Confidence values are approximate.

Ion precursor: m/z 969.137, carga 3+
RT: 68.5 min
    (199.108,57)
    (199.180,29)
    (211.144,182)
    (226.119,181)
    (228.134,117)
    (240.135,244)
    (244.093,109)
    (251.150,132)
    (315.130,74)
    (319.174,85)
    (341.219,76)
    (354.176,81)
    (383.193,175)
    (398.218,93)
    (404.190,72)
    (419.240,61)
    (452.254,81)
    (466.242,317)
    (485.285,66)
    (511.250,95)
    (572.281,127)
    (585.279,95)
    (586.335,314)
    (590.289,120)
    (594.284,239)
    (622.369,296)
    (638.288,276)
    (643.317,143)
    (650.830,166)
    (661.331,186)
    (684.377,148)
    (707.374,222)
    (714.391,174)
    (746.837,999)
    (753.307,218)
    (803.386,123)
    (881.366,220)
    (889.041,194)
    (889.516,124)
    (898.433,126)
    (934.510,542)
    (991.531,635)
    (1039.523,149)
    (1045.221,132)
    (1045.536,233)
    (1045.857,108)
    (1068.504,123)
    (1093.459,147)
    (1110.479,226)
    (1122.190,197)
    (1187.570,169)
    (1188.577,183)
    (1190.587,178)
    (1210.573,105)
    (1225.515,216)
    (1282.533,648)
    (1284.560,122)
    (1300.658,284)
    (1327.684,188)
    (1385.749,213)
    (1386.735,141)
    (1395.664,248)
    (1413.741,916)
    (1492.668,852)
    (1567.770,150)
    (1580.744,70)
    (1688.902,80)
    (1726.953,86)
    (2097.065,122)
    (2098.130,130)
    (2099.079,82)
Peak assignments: 319.174 [y3], 466.242 [y4], 638.288 [y6], 753.307 [y7], 881.366 [y8], 1110.479 [y10], 1225.515 [y11], 1282.533 [y12], 1492.668 [y14], 746.837 [y14++], 803.386 [y15++], 1210.573 [y22++], 1187.570 [b10], 594.284 [b10++], 1300.658 [b11], 650.830 [b11++], 1413.741 [b12], 707.374 [b12++], 1093.459 [y10-NH3], 240.135 [b2-H2O], 585.279 [b10-H2O++], 1385.749 [a12], 211.144 [int(LP)], 244.093 [int(DQ)], 383.193 [int(PLGD)], 511.250 [int(PLGDQ)], 1188.577 [b10 13C]
Best match: EKEVIMRADDLLPLGDQTQDGDFGSR, 90%
Modified residues: none
Intensity explained: 53%
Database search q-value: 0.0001
Protein match: U4/U6.U5 tri-snRNP-associated protein 1 (Sart1, Q9Z315)
Taxon: Mus musculus
Residues the ladder does not order: E1-V4, I5-D10, P13-L14, Q17-T18, G21-D22, G24-R26
Probably mixed in: AGFQSVAPSGGAGASGGAGVAAALGPGGTPGPPVR, charge 3, m/z 968.50; its peaks: 404.190 [b4], 622.369 [y6], 661.331 [b7], 934.510 [y10], 991.531 [y11]

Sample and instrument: Sample: Mus musculus. Experimental condition: material: nuclear extract; extract: GFP-trap immunoprecipitate. Protease used: trypsin. Fragmentation by HCD; spectra measured on Q Exactive HF-X.